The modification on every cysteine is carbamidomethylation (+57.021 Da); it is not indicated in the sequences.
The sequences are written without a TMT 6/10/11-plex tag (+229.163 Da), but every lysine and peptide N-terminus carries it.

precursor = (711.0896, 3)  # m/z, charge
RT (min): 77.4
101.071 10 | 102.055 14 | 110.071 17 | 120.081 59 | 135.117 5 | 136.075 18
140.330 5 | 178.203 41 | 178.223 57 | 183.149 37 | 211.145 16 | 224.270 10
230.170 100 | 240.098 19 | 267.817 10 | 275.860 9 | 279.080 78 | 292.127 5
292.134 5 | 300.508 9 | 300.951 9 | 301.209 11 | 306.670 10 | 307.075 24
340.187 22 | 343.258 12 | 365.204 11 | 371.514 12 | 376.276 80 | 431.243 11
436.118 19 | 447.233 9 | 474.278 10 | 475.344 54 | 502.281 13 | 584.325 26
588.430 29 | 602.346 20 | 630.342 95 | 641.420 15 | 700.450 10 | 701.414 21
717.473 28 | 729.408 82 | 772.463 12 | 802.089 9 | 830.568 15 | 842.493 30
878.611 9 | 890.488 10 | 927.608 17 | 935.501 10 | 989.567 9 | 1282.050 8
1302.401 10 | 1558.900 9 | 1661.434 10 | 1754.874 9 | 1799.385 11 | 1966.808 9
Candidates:
1) AGGSQVIFTNPLEIVK | very strong
Chemical formula: C92[13C]8H165N21[15N]2O27; Calculated mass: 2130.2454 Da; Precursor mass error: +0.7 ppm; Matched intensity: 54%; Backbone bonds with an ion: 12 of 15; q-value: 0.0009; Neutral mass: 2130.247 Da; Order not fixed by the main ion series: G2-S4, T9-N10
Fragment ions:
y1 376.28
y2 475.34
y3 588.43
y4 717.47
y5 830.57
y6 927.61
b1 301.21
b4 502.28
b5 630.34
b6 729.41
b7 842.49
b8 989.57
y4-NH3 700.45
a5 602.35
a6 701.41
int PLE 340.19
immonium Q 101.07
immonium E 102.06
immonium F 120.08
cleaved tag 230.17

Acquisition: The sample material stems from Mus musculus. Sample details: run type: fraction series; material: soleus muscle. The digestion used trypsin. Instrument: LTQ Orbitrap Elite, HCD.